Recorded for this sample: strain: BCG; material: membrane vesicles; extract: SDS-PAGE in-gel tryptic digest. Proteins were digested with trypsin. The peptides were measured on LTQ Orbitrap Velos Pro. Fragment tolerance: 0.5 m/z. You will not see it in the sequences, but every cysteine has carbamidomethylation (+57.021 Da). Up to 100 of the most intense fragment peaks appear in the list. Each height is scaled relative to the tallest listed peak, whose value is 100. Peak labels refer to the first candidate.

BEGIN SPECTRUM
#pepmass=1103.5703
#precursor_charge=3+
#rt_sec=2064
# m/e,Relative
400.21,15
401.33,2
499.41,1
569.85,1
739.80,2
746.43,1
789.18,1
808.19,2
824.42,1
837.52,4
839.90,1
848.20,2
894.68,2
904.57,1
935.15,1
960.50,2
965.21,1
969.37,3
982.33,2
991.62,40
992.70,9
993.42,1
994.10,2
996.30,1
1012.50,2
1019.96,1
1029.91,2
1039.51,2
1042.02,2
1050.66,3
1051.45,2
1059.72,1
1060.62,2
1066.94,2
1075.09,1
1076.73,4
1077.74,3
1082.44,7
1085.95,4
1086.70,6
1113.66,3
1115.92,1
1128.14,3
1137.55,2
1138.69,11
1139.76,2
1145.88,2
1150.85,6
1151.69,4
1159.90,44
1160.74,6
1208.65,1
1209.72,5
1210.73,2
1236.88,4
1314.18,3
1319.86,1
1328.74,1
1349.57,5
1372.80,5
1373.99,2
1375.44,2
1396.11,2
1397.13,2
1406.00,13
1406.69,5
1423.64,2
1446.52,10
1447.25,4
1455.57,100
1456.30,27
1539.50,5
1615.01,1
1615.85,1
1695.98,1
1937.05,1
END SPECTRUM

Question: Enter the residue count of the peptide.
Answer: Its length is 33 residues.

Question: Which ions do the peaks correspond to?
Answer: y4 (400.21), y4 isotope (401.33), y9 (837.52), y10 (894.68), y11 (991.62), y11 isotope (992.70), b11 (1113.66), y12 (1138.69), y12 isotope (1139.76), b22-18^2 (1150.85), b22^2 (1159.90), y13 (1209.72), b12 (1210.73), b24^2 (1236.88), y14 (1372.80), y14 isotope (1373.99), b28^2 (1406.00), b29-18^2 (1446.52), b29^2 (1455.57), b31^2 (1539.50), b19 (1937.05)

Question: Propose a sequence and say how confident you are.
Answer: IAGNSVLHGYTPGQTVVLEYAM(+15.99)PGPGALVPAGR
Estimated probability: 0.99

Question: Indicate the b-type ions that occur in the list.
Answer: b11, b12, b19, b22, b24, b28, b29 and b31.